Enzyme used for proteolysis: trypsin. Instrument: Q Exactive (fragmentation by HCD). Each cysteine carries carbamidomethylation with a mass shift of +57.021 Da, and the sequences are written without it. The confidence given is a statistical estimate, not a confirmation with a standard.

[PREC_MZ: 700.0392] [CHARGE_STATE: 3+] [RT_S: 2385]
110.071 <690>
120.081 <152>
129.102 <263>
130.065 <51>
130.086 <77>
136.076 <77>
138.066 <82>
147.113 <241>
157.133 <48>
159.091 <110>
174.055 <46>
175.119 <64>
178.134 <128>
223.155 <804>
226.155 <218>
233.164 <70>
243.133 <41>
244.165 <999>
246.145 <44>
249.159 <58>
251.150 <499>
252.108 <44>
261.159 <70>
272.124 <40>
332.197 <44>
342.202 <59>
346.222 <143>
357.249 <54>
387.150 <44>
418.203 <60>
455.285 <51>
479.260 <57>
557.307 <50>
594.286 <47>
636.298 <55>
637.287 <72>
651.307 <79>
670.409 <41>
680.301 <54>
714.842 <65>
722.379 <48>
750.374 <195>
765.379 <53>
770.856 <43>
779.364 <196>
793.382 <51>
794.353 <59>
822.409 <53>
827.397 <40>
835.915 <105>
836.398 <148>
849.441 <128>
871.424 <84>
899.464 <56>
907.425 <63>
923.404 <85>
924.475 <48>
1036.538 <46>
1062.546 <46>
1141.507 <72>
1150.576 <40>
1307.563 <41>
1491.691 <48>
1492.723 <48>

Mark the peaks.
ion	m/z
y1	147.113
y2	244.165
y3	357.249
y6	670.409
y9	1036.538
y10	1150.576
y17++	924.475
b2	251.150
b4	479.260
b5	594.286
b6	651.307
b7	750.374
b8	849.441
b10	1062.546
b13++	714.842
b14++	779.364
b15++	835.915
b16++	871.424
y1-H2O	129.102
y1-NH3	130.086
y2-H2O	226.155
b3-H2O	346.222
b14-NH3++	770.856
b15-NH3++	827.397
a2	223.155
a7	722.379
int. EL	243.133
int. NH	252.108
int. N(+0.98)GV	272.124
int. ILD	342.202
int. DN(+0.98)GV	387.150
immonium H	110.071

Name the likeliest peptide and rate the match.
HILDN(+0.98)GVVVNHNDELALPK (confidence 0.99)